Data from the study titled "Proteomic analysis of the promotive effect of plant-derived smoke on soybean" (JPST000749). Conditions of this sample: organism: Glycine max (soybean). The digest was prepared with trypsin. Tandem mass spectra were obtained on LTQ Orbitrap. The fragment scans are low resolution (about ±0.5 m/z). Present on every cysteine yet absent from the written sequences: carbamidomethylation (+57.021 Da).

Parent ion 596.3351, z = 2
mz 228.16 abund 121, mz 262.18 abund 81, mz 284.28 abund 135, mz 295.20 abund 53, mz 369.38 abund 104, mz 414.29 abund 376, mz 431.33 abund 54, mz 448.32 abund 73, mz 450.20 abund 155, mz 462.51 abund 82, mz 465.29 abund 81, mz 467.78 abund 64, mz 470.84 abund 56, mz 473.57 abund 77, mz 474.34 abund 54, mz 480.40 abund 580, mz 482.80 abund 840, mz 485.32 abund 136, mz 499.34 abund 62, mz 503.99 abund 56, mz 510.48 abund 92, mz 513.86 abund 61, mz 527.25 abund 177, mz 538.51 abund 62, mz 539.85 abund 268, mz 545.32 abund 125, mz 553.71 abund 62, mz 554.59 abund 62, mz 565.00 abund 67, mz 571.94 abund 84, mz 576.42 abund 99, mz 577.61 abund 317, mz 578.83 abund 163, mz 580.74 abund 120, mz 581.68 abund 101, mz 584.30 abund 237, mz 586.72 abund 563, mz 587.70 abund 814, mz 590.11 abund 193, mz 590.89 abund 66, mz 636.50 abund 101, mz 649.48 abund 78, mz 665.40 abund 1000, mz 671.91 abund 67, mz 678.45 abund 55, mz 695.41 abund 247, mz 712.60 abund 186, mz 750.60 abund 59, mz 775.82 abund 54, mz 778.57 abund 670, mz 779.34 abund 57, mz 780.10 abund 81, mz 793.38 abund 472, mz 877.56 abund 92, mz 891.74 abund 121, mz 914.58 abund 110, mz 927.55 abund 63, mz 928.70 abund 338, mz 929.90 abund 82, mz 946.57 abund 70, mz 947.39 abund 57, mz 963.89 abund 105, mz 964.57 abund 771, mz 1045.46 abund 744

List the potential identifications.
INWLANPVHK
Certainty: 99%

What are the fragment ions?
228.16 b2+; 284.28 y2+; 414.29 b3+; 480.40 y4+; 482.80 y8++; 499.34 a4+; 510.48 b4-NH3+; 527.25 b4+; 539.85 y9++; 587.70 precursor-H2O++; 665.40 y6+; 695.41 b6-NH3+; 712.60 b6+; 778.57 y7+; 946.57 y8-H2O+; 964.57 y8+; 1045.46 b9+